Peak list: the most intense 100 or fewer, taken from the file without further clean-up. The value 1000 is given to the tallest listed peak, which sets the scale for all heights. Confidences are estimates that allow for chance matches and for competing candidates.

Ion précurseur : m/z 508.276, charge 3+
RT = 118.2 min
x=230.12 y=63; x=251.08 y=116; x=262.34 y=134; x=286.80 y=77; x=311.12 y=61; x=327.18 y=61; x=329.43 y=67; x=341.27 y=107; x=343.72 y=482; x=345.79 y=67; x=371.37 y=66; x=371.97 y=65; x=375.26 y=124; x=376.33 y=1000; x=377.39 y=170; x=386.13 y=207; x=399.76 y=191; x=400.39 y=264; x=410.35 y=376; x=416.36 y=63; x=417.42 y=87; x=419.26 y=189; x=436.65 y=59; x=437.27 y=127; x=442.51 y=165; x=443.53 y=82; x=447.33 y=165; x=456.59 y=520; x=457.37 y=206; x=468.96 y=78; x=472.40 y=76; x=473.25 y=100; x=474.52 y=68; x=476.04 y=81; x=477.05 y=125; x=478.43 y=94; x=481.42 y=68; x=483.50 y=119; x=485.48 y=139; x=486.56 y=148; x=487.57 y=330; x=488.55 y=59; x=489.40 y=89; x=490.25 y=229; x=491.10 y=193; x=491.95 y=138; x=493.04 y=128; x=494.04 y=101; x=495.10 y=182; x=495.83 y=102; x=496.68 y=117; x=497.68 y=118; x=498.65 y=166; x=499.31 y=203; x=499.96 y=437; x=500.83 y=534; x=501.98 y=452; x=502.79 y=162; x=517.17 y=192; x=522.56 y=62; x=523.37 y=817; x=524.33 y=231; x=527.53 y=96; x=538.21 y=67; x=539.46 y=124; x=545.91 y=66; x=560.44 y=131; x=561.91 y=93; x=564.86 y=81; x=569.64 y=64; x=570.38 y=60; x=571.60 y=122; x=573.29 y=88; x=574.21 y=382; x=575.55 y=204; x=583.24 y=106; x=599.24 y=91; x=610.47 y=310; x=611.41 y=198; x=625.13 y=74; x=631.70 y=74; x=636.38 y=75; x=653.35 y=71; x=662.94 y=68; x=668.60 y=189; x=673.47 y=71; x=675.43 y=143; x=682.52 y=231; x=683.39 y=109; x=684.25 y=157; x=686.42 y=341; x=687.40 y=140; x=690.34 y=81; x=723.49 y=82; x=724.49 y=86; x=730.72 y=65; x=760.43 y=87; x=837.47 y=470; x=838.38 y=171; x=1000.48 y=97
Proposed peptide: (tmt)-VNC(cam)SFYFK(tmt) 99%
Formula: C66[13C]8H109N13[15N]2O17S
Calculated mass: 1521.8056 Da
Bond coverage: 5 of 7
Stretches of unproven order: N2-S4
Peak annotations: b1+ 329.43, y3++ 343.72, b4++ 345.79, y1+ 376.33, y1+ M+1 377.39, b5-H2O++ 410.35, y4++ 417.42, b5++ 419.26, b6++ 500.83, y2+ 523.37, y2+ M+1 524.33, b7++ 574.21, y3+ 686.42, y3+ M+1 687.40, b4+ 690.34, b5+ 837.47, b5+ M+1 838.38, b6+ 1000.48

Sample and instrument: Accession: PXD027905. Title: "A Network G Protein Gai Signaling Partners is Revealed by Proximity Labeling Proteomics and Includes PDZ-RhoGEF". The sample analysed here came from Homo sapiens. For digestion, trypsin was used. Instrument and fragmentation method: Orbitrap Fusion, CID. MS2 resolution: low (0.5 m/z tolerance).